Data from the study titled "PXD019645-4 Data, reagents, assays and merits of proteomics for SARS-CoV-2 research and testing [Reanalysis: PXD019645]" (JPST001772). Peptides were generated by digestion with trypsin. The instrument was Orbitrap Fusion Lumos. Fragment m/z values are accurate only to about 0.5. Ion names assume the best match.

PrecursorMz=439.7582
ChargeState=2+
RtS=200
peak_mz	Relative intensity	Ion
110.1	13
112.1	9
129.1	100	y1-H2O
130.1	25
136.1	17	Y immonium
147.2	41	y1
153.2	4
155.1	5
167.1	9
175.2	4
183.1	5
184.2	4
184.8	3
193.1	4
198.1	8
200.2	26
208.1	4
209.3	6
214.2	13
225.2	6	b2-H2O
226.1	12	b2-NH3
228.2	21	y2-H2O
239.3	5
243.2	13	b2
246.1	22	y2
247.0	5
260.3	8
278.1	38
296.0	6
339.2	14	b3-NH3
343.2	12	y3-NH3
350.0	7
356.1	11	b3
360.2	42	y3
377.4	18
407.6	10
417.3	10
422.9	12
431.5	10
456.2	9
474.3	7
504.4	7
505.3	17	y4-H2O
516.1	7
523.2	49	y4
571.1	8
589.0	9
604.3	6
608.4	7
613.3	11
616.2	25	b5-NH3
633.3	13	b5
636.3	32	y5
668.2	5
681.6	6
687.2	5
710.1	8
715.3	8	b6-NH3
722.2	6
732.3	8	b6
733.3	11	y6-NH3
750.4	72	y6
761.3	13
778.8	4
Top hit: KNIYNVK - probable; KNLYNVK - unlikely
Mass alone cannot separate the I and L versions.
Elemental formula: C40H67N11O11; Calculated monoisotopic mass: 877.5022 Da; Error: -0.3 ppm; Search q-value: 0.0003; Neutral mass: 877.502 Da; Order not fixed by the main ion series: none